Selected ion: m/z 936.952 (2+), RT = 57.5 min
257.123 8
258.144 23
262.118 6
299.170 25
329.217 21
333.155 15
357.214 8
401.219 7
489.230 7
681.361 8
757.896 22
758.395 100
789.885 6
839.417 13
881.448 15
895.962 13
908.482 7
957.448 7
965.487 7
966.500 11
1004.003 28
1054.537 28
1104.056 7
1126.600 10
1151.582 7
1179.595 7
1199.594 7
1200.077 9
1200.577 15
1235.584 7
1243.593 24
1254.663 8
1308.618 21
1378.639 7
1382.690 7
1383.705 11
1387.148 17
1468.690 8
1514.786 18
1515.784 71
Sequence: (+42.01)-STGDYKVADISLADYGR (prob. 60%)
Precursor neutral mass: 1871.889 Da
Peak assignments:
1179.595  y(11)

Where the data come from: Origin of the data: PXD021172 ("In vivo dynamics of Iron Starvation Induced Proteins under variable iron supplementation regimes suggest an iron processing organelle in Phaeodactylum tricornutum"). The sample derives from Phaeodactylum tricornutum. Sample conditions: material: cells. The proteins were cleaved with trypsin. MS/MS acquired on Q Exactive Plus.